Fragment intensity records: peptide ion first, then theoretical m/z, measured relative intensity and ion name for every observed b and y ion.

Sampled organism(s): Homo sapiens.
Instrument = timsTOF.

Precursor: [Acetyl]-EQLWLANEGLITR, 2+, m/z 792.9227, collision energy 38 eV
276.167	436	y2
300.119	571	b2
389.251	314	y3
413.203	555	b3
502.335	241	y4
559.356	640	y5
599.282	510	b4
688.399	224	y6
712.366	277	b5
783.404	192	b6
802.442	400	y7
873.479	705	y8
986.563	563	y9
1026.489	363	b8
1172.642	999	y10
1285.726	616	y11

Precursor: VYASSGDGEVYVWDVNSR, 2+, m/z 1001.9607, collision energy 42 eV
262.151	538	y2
263.139	409	b2
334.176	636	b3
376.194	810	y3
421.208	500	b4
475.262	628	y4
508.240	401	b5
565.262	568	b6
590.289	583	y5
680.289	583	b7
737.310	620	b8
776.369	999	y6
866.353	379	b9
875.437	681	y7
965.421	659	b10
1038.500	401	y8
1128.484	265	b11
1137.569	462	y9
1227.553	265	b12
1266.611	280	y10
1323.633	484	y11
1413.632	242	b13
1438.660	242	y12
1582.713	492	y14
1669.745	394	y15

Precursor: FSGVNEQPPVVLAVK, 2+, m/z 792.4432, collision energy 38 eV
235.108	430	b2
317.218	238	y3
391.198	203	b4
430.302	178	y4
505.241	409	b5
529.371	217	y5
628.439	94	y6
634.283	598	b6
725.492	224	y7
762.342	300	b7
822.545	999	y8
859.394	248	b8
950.603	349	y9
1055.516	189	b10
1079.646	321	y10
1193.689	556	y11
1292.757	272	y12

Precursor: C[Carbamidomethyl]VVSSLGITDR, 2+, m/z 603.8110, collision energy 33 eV
260.106	999	b2
359.175	323	b3
391.194	734	y3
446.207	340	b4
504.278	203	y4
533.239	365	b5
561.299	891	y5
646.323	282	b6
674.383	286	y6
703.344	464	b7
761.415	216	y7
848.447	854	y8
947.516	667	y9
1046.584	328	y10

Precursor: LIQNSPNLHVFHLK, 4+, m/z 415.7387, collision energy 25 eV
227.175	256	b2
504.293	999	y8^2
544.324	444	y4
552.819	751	y9^2
643.393	615	y5
653.357	410	y11^2
717.386	461	y12^2
780.452	683	y6
893.536	299	y7
1104.631	606	y9

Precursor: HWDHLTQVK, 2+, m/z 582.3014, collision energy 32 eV
246.181	472	y2
324.146	489	b2
374.240	327	y3
439.172	855	b3
475.287	999	y4
576.231	285	b4
588.372	234	y5
689.315	353	b5
725.430	425	y6
790.363	276	b6
840.457	251	y7
918.422	455	b7
1017.490	425	b8
1026.537	468	y8